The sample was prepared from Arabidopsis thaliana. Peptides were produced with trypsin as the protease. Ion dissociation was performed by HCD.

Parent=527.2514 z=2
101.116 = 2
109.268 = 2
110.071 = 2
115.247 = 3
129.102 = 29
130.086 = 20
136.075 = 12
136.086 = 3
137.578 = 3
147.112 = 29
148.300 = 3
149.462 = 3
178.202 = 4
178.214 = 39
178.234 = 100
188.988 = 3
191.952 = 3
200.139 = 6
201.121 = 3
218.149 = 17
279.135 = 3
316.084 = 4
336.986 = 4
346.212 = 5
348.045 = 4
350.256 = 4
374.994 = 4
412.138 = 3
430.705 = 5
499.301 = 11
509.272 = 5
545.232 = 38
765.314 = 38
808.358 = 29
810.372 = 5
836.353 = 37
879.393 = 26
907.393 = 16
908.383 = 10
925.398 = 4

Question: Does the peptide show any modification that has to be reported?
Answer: None to report.

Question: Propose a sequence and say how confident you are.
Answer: RSEGDYGAAK (near certain)

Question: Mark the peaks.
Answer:
mz,ion
545.232,b5+
765.314,b7+
836.353,b8+
147.112,y1+
129.102,y1-H2O+
808.358,a8+
879.393,y9-H2O+
130.086,y1-NH3+
218.149,y2+
907.393,b9+
136.075,Y immonium
200.139,y2-H2O+
509.272,y5+
346.212,y4+
810.372,y8+
201.121,y2-NH3+

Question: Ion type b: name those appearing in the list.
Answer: b5, b7, b8 and b9.